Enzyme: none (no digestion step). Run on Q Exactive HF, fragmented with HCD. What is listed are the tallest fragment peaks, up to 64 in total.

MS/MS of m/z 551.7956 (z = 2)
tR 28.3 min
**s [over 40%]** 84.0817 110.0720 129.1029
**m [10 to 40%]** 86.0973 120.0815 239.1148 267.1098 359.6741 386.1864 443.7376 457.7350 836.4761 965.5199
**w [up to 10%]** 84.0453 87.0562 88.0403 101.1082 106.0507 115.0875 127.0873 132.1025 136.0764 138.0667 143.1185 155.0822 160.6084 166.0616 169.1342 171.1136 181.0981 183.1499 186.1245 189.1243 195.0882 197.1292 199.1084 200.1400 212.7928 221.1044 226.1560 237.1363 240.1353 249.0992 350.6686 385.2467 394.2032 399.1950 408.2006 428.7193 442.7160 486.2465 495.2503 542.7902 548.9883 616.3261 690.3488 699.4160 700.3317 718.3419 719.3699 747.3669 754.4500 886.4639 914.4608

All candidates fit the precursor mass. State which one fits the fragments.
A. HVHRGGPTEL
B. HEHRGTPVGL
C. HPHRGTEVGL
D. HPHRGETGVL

B, namely HEHRGTPVGL.

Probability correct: 99%
Ions assigned:
ion	m/z
imm H	110.0720
b2	267.1098
y8	836.4761
b8++	457.7350
b6++	359.6741
imm L/I	86.0973
a2	239.1148
y9	965.5199
b2-H2O	249.0992
b9++	486.2465
y2	189.1243
int(PV-CO)	169.1342
b6	718.3419
y1	132.1025
b7-H2O++	399.1950
int(PV)	197.1292
b7++	408.2006
y4	385.2467
y2-H2O	171.1136
prec-H2O++	542.7902
imm E-H2O	84.0453
b6-H2O	700.3317
b6-H2O++	350.6686
y7	699.4160
a8	886.4639
b8	914.4608
a6	690.3488
int(TP-H2O)	181.0981
int(TP)	199.1084